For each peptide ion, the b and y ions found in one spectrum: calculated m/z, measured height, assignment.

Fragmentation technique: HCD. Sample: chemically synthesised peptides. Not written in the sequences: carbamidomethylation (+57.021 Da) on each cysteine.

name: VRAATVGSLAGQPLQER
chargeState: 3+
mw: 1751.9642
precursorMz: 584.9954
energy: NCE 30
x: [175.119,256.177,299.687,304.162,321.682,328.198,371.714,385.711,398.251,428.256,432.220,463.775,492.285,499.299,506.283,545.304,556.315,598.367,604.841,642.357,655.389,725.412,742.421,770.416,827.437,855.505,898.474,926.542,983.563,1011.558,1098.590,1111.622,1155.612]
rel_int: [4,1,1,4,25,1,7,1,1,8,8,6,2,4,1,6,2,6,1,100,8,7,39,9,48,22,22,9,7,1,1,7,1]
ion: ["y1","b2","b6^2","y2","y5^2","b7^2","b8^2","y6^2","b4","b9^2","y3","b10^2","b11^2","b5","y9^2","y4","b12^2","b6","b13^2","y5","b7","b15^2","b8","y6","y7","b9","y8","b10","b11","y9","y10","b12","y11"]

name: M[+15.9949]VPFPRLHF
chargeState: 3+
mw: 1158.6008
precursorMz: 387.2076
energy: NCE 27
x: [166.086,247.111,303.145,335.195,408.729,416.229,429.239,457.256,506.790,572.330,669.383,816.452,857.470,913.504]
rel_int: [22,8,4,10,6,2,9,58,2,3,100,16,17,1]
ion: ["y1","b2","y2","y5^2","y6^2","y3","b7^2","y7^2","y8^2","y4","y5","y6","b7","y7"]

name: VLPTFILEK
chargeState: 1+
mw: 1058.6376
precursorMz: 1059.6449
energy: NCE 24
x: [389.239,411.260,502.324,558.329,649.392,671.413,784.497,847.492,913.539]
rel_int: [12,4,16,19,10,61,45,100,58]
ion: ["y3","b4","y4","b5","y5","b6","b7","y7","b8"]

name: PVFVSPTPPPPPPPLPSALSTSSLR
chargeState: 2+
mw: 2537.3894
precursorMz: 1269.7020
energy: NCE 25
x: [175.119,197.128,288.203,344.197,375.235,443.265,462.267,530.297,563.315,627.350,650.347,663.375,711.901,728.398,760.428,763.431,808.954,825.451,857.480,906.007,922.503,956.531,1005.057,1018.553,1019.556,1048.573,1098.107,1116.609,1171.641,1213.662,1221.176,1228.690,1325.742,1422.795,1519.848,1520.851,1616.901,1617.904,1713.953,1811.006,1912.054]
rel_int: [1,1,1,3,1,4,1,10,1,1,1,1,3,18,2,1,29,4,6,100,3,1,10,3,4,7,1,2,2,1,1,1,2,3,3,2,4,1,5,12,1]
ion: ["y1","b2","y2","b3","y3","b4","y4","b5","y5","b6","y6","y13^2","y14^2","b7","y15^2","y7","y16^2","b8","y17^2","y18^2","b9","y19^2","y20^2","y10","b10","y21^2","y22^2","b11","y23^2","b12","y24^2","y12","y13","y14","y15","b15","y16","b16","y17","y18","y19"]

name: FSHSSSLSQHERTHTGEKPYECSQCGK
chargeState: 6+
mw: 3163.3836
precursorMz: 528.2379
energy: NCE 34
x: [147.113,204.134,235.108,364.165,372.167,459.199,492.223,564.726,579.255,614.273,633.263,636.958,735.325,739.286,772.329,1128.445]
rel_int: [40,58,9,100,22,12,22,8,41,15,19,12,23,30,17,23]
ion: ["y1","y2","b2","y3","b3","b4","y4","y9^2","y5","b11^2","b6","b17^3","y18^3","y6","y13^2","y9"]

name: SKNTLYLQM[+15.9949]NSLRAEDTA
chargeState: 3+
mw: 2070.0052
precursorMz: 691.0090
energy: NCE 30
x: [191.103,216.134,272.658,306.130,330.177,354.190,410.732,431.225,474.761,506.209,544.309,548.279,562.256,626.285,648.816,662.310,682.827,707.372,764.359,775.394,783.409,818.927,820.456,862.427,871.425,883.449,940.962,948.515,976.469,991.486,992.494,1095.550,1123.505,1251.563,1364.647]
rel_int: [100,68,1,13,31,9,13,27,12,5,80,12,7,19,5,40,12,90,6,60,16,6,49,49,3,19,68,21,61,12,8,4,37,9,3]
ion: ["y2","b2","b5^2","y3","b3","b6^2","b7^2","b4","b8^2","y5","b5","b9^2","y10^2","y11^2","b11^2","y6","y12^2","b6","y13^2","y7","b13^2","b14^2","b7","y8","y15^2","b15^2","b16^2","b8","y9","b17^2","y17^2","b9","y10","y11","y12"]

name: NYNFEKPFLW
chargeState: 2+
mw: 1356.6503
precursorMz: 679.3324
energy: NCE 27
x: [205.097,278.114,318.181,392.156,539.225,562.302,577.287,622.311,668.267,690.397,796.362,819.440,966.508,1040.484,1080.551,1153.568]
rel_int: [77,86,30,29,16,43,2,2,12,27,4,39,58,18,100,40]
ion: ["y1","b2","y2","b3","b4","y4","b9^2","y9^2","b5","y5","b6","y6","y7","b8","y8","b9"]